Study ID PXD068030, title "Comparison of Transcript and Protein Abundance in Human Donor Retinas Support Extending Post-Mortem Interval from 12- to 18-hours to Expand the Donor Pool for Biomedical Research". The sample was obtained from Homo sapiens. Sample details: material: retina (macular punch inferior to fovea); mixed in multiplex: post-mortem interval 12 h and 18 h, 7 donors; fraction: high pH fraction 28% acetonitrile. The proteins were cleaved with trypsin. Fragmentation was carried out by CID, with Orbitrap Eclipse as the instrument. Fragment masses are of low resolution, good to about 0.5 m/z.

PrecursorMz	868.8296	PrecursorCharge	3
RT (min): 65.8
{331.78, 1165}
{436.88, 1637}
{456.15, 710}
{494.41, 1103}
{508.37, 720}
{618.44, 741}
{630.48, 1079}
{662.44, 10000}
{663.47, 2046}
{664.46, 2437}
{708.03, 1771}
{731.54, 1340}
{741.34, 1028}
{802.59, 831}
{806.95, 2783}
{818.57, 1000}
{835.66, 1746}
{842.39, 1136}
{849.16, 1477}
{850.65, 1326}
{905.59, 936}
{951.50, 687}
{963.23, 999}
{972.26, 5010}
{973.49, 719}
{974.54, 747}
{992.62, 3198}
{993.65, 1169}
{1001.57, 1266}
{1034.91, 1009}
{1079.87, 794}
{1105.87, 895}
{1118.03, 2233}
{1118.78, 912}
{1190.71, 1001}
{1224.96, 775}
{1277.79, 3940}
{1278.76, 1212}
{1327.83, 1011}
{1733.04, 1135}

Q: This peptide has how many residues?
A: Its length is 20 residues.

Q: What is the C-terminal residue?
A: Lysine, written K.

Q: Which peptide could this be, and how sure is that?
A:
  [TMTpro]-TLVLSSSPTSPTQEPLPGGK[TMTpro] | 99%

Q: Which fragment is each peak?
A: 508.37 y2 | 662.44 y4 | 331.78 y4++ | 436.88 y6++ | 1001.57 y7 | 1327.83 y10 | 664.46 y10++ | 708.03 y11++ | 806.95 y13++ | 850.65 y14++ | 618.44 b3 | 731.54 b4 | 818.57 b5 | 905.59 b6 | 992.62 b7 | 1190.71 b9 | 1277.79 b10 | 802.59 b13++ | 1733.04 b14 | 972.26 b16++ | 974.54 b7-H2O | 630.48 b10-H2O++ | 963.23 b16-H2O++ | 663.47 y4 13C | 993.65 b7 13C | 1278.76 b10 13C

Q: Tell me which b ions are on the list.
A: b3, b4, b5, b6, b7, b9, b10, b13, b14 and b16.

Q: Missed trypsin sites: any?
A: Missed cleavages: none.